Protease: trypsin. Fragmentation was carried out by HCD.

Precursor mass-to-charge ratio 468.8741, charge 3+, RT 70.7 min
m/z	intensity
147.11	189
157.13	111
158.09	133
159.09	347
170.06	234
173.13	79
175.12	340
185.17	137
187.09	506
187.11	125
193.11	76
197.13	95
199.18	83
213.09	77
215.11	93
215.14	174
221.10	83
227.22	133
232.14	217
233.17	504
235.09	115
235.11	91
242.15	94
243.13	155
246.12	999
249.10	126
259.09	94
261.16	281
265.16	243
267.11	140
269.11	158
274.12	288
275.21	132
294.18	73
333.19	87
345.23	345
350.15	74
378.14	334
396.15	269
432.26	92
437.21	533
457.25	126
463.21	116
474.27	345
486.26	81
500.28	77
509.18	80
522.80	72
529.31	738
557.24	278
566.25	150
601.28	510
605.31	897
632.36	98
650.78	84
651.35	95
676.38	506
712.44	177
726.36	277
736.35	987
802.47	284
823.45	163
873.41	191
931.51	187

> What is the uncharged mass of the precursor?
M = (m/z − 1.00728) × 3 = 1403.600 Da.

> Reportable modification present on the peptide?
Modifications to report: none.

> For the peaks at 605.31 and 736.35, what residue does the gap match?
Difference 131.04, in line with methionine (M) (residue mass 131.04).

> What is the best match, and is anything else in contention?
1. SWEEHMMEIGR (confidence 99%)

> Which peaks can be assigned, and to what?
158.09: y1-NH3, 159.09: W immonium, 175.12: y1, 215.11: y2-NH3, 215.14: internal-EI-CO, 232.14: y2, 243.13: internal-EI, 246.12: a2, 249.10: internal-EH-H2O, 259.09: internal-EE, 267.11: internal-EH, 269.11: internal-HM, 274.12: b2, 345.23: y3, 378.14: internal-EEH-H2O, 396.15: internal-EEH, 437.21: y7++, 474.27: y4, 557.24: y9-H2O++, 566.25: y9++, 605.31: y5, 650.78: y10-NH3++, 736.35: y6, 873.41: y7

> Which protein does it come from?
Transcription factor A, mitochondrial (tfam, Q08BL2), residues 214 to 224.

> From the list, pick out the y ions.
y1, y2, y3, y4, y5, y6, y7 and y9.

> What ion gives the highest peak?
The peak at m/z 246.12 belongs to a2, i.e. the first 2 residues (SW), charge 1+, minus CO.

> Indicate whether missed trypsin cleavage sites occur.
None present.